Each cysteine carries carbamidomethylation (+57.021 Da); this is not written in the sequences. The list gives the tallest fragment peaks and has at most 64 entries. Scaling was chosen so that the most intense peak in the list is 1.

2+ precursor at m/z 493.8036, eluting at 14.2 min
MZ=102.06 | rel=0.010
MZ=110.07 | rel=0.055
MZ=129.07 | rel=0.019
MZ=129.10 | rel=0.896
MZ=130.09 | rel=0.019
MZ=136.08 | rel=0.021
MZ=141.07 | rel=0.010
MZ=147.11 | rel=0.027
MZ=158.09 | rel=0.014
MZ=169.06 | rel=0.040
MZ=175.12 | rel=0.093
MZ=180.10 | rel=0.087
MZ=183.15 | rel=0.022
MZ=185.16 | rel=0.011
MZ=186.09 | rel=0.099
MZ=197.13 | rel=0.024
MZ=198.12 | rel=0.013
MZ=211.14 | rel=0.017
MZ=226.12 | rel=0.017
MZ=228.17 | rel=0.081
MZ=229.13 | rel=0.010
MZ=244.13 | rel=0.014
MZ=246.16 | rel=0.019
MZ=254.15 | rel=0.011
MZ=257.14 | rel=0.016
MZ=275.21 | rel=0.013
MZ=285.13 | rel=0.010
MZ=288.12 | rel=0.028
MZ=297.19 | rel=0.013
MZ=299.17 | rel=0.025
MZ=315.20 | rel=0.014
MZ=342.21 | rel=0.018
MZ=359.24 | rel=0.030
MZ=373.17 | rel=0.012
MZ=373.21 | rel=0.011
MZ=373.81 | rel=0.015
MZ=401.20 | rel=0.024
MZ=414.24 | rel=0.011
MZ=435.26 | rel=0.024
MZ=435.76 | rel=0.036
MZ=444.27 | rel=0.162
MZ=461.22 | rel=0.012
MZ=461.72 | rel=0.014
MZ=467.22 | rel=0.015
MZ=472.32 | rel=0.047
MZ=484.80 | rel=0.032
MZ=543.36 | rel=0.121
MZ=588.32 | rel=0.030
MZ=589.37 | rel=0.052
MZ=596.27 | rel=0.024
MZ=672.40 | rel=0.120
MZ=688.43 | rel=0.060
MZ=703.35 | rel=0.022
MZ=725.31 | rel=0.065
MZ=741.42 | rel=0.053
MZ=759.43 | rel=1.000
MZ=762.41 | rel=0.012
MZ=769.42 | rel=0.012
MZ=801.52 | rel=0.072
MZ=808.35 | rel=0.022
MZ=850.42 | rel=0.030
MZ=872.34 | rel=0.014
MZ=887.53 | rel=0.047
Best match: VKSEAIIAR (0.99)
PTMs: none
Error: +0.6 ppm
Intensity explained: 51%
Bonds covered: 8 of 8
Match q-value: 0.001
Protein match: C-Jun-amino-terminal kinase-interacting protein 3 (MAPK8IP3, Q9UPT6)
Measured neutral mass: 985.593 Da
Order not fixed by the main ion series: none
Marked peaks:
MZ=102.06 | rel=0.010 | id=imm E
MZ=110.07 | rel=0.055 | id=?
MZ=129.07 | rel=0.019 | id=?
MZ=129.10 | rel=0.896 | id=?
MZ=130.09 | rel=0.019 | id=?
MZ=136.08 | rel=0.021 | id=?
MZ=141.07 | rel=0.010 | id=?
MZ=147.11 | rel=0.027 | id=?
MZ=158.09 | rel=0.014 | id=y1-NH3
MZ=169.06 | rel=0.040 | id=?
MZ=175.12 | rel=0.093 | id=y1
MZ=180.10 | rel=0.087 | id=?
MZ=183.15 | rel=0.022 | id=?
MZ=185.16 | rel=0.011 | id=?
MZ=186.09 | rel=0.099 | id=?
MZ=197.13 | rel=0.024 | id=?
MZ=198.12 | rel=0.013 | id=?
MZ=211.14 | rel=0.017 | id=b2-NH3
MZ=226.12 | rel=0.017 | id=?
MZ=228.17 | rel=0.081 | id=b2
MZ=229.13 | rel=0.010 | id=y2-NH3
MZ=244.13 | rel=0.014 | id=?
MZ=246.16 | rel=0.019 | id=y2
MZ=254.15 | rel=0.011 | id=?
MZ=257.14 | rel=0.016 | id=?
MZ=275.21 | rel=0.013 | id=?
MZ=285.13 | rel=0.010 | id=?
MZ=288.12 | rel=0.028 | id=SEA internal
MZ=297.19 | rel=0.013 | id=b3-H2O
MZ=299.17 | rel=0.025 | id=?
MZ=315.20 | rel=0.014 | id=b3
MZ=342.21 | rel=0.018 | id=y3-NH3
MZ=359.24 | rel=0.030 | id=y3
MZ=373.17 | rel=0.012 | id=?
MZ=373.21 | rel=0.011 | id=?
MZ=373.81 | rel=0.015 | id=?
MZ=401.20 | rel=0.024 | id=SEAI internal
MZ=414.24 | rel=0.011 | id=?
MZ=435.26 | rel=0.024 | id=y8-H2O²⁺
MZ=435.76 | rel=0.036 | id=y8-NH3²⁺
MZ=444.27 | rel=0.162 | id=y8²⁺
MZ=461.22 | rel=0.012 | id=?
MZ=461.72 | rel=0.014 | id=?
MZ=467.22 | rel=0.015 | id=?
MZ=472.32 | rel=0.047 | id=y4
MZ=484.80 | rel=0.032 | id=p-H2O²⁺
MZ=543.36 | rel=0.121 | id=y5
MZ=588.32 | rel=0.030 | id=?
MZ=589.37 | rel=0.052 | id=?
MZ=596.27 | rel=0.024 | id=?
MZ=672.40 | rel=0.120 | id=y6
MZ=688.43 | rel=0.060 | id=?
MZ=703.35 | rel=0.022 | id=?
MZ=725.31 | rel=0.065 | id=?
MZ=741.42 | rel=0.053 | id=y7-H2O
MZ=759.43 | rel=1.000 | id=y7
MZ=762.41 | rel=0.012 | id=?
MZ=769.42 | rel=0.012 | id=?
MZ=801.52 | rel=0.072 | id=?
MZ=808.35 | rel=0.022 | id=?
MZ=850.42 | rel=0.030 | id=?
MZ=872.34 | rel=0.014 | id=?
MZ=887.53 | rel=0.047 | id=y8

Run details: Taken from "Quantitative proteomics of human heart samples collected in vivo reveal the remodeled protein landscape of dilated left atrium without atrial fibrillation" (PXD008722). This sample is of Homo sapiens origin. Sample details: material: right atrium biopsy; clinical group: mitral valve regurgitation; fraction: 1. The digesting enzyme was trypsin. Recorded with HCD fragmentation (instrument: Q Exactive).